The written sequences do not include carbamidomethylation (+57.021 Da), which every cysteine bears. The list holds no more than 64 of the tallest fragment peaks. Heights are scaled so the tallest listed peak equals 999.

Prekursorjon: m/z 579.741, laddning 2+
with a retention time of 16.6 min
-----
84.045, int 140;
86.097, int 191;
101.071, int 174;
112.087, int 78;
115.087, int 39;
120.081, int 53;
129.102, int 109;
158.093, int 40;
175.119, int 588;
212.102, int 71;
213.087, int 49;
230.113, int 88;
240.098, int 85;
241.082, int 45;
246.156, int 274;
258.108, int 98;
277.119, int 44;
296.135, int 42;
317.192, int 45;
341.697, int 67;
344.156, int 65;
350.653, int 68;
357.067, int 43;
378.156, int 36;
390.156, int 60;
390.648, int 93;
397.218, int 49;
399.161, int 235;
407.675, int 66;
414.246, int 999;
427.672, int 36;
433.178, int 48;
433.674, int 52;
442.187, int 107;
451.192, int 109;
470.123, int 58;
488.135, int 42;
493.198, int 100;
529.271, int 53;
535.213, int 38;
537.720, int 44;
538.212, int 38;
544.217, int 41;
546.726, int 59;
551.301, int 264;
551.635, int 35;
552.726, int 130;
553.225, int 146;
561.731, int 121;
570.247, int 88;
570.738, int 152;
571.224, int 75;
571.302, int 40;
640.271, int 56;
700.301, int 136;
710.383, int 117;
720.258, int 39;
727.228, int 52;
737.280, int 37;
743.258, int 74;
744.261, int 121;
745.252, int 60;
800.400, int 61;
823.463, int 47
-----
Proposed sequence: QESNFDPAAR with an aluminium ion in place of three protons (+23.958 Da) (unlocalised)
ID confidence: 0.90
Source protein: Soluble lytic murein transglycosylase SdpA (sdpA, A0A0H3C7P1); Location: 538-547; Taxon: Caulobacter vibrioides; Measured neutral mass: 1157.467 Da
Peak annotations:
-----
84.045, int 140 [immonium E-H2O];
86.097, int 191 [?];
101.071, int 174 [a1];
112.087, int 78 [immonium R-NH3];
115.087, int 39 [?];
120.081, int 53 [immonium F];
129.102, int 109 [?];
158.093, int 40 [y1-NH3];
175.119, int 588 [y1];
212.102, int 71 [?];
213.087, int 49 [?];
230.113, int 88 [a2];
240.098, int 85 [b2-H2O];
241.082, int 45 [b2-NH3];
246.156, int 274 [y2];
258.108, int 98 [b2];
277.119, int 44 [y5 2+];
296.135, int 42 [?];
317.192, int 45 [y3];
341.697, int 67 [?];
344.156, int 65 [?];
350.653, int 68 [y6 2+];
357.067, int 43 [?];
378.156, int 36 [?];
390.156, int 60 [?];
390.648, int 93 [?];
397.218, int 49 [y4-NH3];
399.161, int 235 [y7-NH3 2+];
407.675, int 66 [y7 2+];
414.246, int 999 [y4];
427.672, int 36 [?];
433.178, int 48 [?];
433.674, int 52 [?];
442.187, int 107 [y8-H2O 2+];
451.192, int 109 [y8 2+];
470.123, int 58 [?];
488.135, int 42 [internal SNFD[Cation:Al]];
493.198, int 100 [?];
529.271, int 53 [?];
535.213, int 38 [y5-H2O];
537.720, int 44 [?];
538.212, int 38 [?];
544.217, int 41 [?];
546.726, int 59 [?];
551.301, int 264 [?];
551.635, int 35 [?];
552.726, int 130 [?];
553.225, int 146 [y5];
561.731, int 121 [?];
570.247, int 88 [?];
570.738, int 152 [precursor-H2O 2+];
571.224, int 75 [precursor-NH3 2+];
571.302, int 40 [?];
640.271, int 56 [?];
700.301, int 136 [y6];
710.383, int 117 [?];
720.258, int 39 [?];
727.228, int 52 [b6-H2O];
737.280, int 37 [?];
743.258, int 74 [?];
744.261, int 121 [?];
745.252, int 60 [?];
800.400, int 61 [?];
823.463, int 47 [?]
-----

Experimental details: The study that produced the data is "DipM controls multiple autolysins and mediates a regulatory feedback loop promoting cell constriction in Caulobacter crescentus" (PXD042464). Organism(s): Caulobacter vibrioides. Conditions of this sample: strain: NA1000 derivative; material: cells; extract: anti-FLAG co-immunoprecipitation after formaldehyde crosslinking. Enzyme: trypsin. Acquired on Q Exactive Plus with HCD.